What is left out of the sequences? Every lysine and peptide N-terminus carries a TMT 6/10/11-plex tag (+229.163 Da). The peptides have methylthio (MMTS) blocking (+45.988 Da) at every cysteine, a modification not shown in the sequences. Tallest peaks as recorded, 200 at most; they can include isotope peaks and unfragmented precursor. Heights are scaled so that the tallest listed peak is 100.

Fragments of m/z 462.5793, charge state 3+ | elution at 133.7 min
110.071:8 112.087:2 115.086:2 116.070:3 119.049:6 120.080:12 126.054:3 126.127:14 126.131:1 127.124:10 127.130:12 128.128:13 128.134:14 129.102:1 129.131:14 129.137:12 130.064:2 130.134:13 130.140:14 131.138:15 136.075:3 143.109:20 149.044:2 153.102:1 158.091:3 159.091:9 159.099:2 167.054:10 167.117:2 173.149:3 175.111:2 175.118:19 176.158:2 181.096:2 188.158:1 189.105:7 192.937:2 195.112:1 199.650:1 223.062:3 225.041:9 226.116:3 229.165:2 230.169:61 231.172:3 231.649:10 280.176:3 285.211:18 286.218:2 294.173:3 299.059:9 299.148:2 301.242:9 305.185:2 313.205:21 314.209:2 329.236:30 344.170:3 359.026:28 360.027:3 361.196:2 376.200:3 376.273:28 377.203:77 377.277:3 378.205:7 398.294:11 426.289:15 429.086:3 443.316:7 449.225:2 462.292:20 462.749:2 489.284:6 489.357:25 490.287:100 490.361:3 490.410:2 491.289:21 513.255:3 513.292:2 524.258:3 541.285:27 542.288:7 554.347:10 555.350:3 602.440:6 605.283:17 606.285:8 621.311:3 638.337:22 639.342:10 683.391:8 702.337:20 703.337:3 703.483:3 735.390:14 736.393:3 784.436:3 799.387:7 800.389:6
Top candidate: M(+15.99)LPPPPM(+15.99)WR (0.99)
PTMs: oxidation on M1 and oxidation on M7 | Precursor mass error: -2.7 ppm | Explained intensity: 59% | Bond coverage: 7 of 8 | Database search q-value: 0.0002 | Stretches of unproven order: P6-M7
Fragment matches: {"112.087": "imm R-NH3", "126.127": "reporter", "126.131": "reporter", "127.124": "reporter", "127.130": "reporter", "128.128": "reporter", "128.134": "reporter", "129.131": "reporter", "129.137": "reporter", "130.134": "reporter", "130.140": "reporter", "131.138": "reporter", "158.091": "y1-NH3", "159.091": "imm W", "175.118": "y1", "230.169": "tag ion", "231.172": "tag ion 13C", "344.170": "y2-NH3", "361.196": "y2", "377.203": "b1", "378.205": "b1 13C", "426.289": "b2-CH4SO", "490.287": "b2", "491.289": "b2 13C", "541.285": "y4-CH4SO", "542.288": "y4-CH4SO 13C", "605.283": "y4", "606.285": "y4 13C", "638.337": "y5-CH4SO", "639.342": "y5-CH4SO 13C", "702.337": "y5", "703.337": "y5 13C", "735.390": "y6-CH4SO", "736.393": "y6-CH4SO 13C", "799.387": "y6", "800.389": "y6 13C"}

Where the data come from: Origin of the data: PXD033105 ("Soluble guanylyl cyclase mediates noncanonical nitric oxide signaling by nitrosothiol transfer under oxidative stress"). The study covers Mus musculus and Rattus norvegicus. Protease used: trypsin. The instrument in this experiment was Q Exactive HF.